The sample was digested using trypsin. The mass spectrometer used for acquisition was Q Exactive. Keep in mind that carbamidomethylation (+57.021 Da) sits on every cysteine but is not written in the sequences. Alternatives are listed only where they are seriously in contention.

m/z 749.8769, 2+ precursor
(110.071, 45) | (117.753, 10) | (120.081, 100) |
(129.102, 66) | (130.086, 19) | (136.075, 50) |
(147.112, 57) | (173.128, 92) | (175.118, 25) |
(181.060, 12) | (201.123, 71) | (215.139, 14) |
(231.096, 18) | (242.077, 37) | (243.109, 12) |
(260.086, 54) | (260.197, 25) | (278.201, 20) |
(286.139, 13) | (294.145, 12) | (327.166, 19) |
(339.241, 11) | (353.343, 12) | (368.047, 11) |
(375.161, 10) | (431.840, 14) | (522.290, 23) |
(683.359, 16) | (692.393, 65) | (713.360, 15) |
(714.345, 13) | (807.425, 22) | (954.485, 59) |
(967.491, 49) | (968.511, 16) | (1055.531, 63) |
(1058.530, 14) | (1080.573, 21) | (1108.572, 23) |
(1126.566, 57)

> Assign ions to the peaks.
{"120.081": "imm(F)", "129.102": "y1-H2O", "130.086": "y1-NH3", "147.112": "y1", "173.128": "internal SL-CO", "201.123": "internal SL", "242.077": "b3-H2O", "260.086": "b3", "260.197": "y2", "286.139": "internal DGL", "522.290": "y4", "692.393": "y6", "807.425": "y7", "954.485": "y8", "1055.531": "y9", "1108.572": "y10-H2O", "1126.566": "y10"}

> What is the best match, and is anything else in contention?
{"GDSLATFDGLFDLK": "99%"}